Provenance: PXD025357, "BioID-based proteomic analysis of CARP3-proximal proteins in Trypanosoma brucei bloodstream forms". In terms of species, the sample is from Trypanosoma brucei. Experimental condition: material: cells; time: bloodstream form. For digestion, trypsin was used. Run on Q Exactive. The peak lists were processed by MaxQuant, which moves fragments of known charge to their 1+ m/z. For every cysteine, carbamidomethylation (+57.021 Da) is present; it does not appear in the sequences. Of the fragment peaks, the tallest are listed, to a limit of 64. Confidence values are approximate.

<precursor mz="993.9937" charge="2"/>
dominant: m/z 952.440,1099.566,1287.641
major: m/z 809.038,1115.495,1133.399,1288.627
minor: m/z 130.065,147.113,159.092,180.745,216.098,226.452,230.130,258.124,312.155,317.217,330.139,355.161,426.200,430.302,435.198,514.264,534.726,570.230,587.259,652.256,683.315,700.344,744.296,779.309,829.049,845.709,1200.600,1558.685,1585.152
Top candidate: WASQNISTPQEAEDLAVK
P(correct): 90%
PTMs: none; Elemental formula: C86H135N23O31; Monoisotopic mass: 1985.9694 Da; Precursor error: +1.7 ppm; Explained intensity: 45%; Bond coverage: 8 of 17; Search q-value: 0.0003; Protein's organism: Trypanosoma brucei
Assignments: 147.113 = y1, 159.092 = imm. W, 230.130 = a2, 258.124 = b2, 317.217 = y3, 330.139 = int(SQN), 355.161 = int(PQE), 426.200 = int(PQEA), 430.302 = y4, 570.230 = b5-NH3, 587.259 = b5, 683.315 = b6-NH3, 700.344 = b6, 1099.566 = y10, 1200.600 = y11, 1287.641 = y12